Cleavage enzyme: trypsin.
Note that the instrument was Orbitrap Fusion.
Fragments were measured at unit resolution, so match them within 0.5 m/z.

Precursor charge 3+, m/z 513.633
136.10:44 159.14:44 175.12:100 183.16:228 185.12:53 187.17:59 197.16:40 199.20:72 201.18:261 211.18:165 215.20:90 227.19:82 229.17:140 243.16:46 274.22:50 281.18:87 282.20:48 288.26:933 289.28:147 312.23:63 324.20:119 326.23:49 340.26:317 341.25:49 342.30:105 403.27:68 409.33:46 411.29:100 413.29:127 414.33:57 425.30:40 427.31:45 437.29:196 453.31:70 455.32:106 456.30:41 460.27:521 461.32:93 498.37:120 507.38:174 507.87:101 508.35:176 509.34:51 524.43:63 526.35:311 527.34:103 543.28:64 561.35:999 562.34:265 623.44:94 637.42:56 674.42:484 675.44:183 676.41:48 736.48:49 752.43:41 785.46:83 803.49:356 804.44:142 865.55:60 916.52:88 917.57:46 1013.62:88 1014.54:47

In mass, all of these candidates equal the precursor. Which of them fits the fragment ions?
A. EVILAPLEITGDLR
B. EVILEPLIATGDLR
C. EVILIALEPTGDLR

EVILAPLEITGDLR, choice A. The b and y ions that match come to 19 for A, 10 for B and 11 for C.

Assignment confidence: firm
Peak assignments:
ion	m/z
y1	175.12
y2	288.26
y3	403.27
y4	460.27
y5	561.35
y5 2+	281.18
y6	674.42
y7	803.49
y8	916.52
y9	1013.62
y9 2+	507.38
b2	229.17
b3	342.30
b4	455.32
b5	526.35
b6	623.44
b7	736.48
b8	865.55
y7-H2O	785.46
b2-H2O	211.18
b3-H2O	324.20
b4-H2O	437.29
b5-H2O	508.35
a2	201.18
a4	427.31
a5 or y9-H2O 2+	498.37
b4 13C	456.30
y4 13C	461.32
b5-H2O 13C	509.34
b5 13C	527.34
y5 13C	562.34
y6 13C	675.44
y7 13C	804.44
y8 13C	917.57
y9 13C	1014.54